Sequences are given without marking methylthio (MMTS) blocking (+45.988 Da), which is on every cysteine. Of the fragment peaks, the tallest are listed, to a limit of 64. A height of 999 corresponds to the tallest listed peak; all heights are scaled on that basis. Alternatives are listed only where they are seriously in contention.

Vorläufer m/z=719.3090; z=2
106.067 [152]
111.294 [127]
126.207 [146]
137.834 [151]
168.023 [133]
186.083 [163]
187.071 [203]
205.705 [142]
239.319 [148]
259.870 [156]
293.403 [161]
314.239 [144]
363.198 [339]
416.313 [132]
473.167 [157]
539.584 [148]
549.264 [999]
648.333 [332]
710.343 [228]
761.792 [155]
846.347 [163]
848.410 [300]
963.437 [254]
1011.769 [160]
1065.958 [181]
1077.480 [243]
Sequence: ADSSNDEAVADTSR
Reliability: high
Alternatives: n/a
Calculated mass: 1436.6015 Da
Bonds covered: 7 of 13
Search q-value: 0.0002
Source protein: Laminin subunit alpha-4 (Lama4, P97927)
Position in protein: 676-689
Taxon: Mus musculus
Order not shown by the fragments: A1-D2, E7-A8, A10-D11, T12-R14
Peak assignments:
549.264,y5
363.198,y3
648.333,y6
848.410,y8
963.437,y9
1077.480,y10
187.071,b2

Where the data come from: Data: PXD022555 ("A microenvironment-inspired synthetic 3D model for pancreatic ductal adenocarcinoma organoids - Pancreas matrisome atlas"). Organism: Mus musculus. The sample: strain: C57BL/6; material: pancreas; health: normal; extract: extracellular matrix proteins. Digest: trypsin. Spectrometer: Q Exactive HF-X.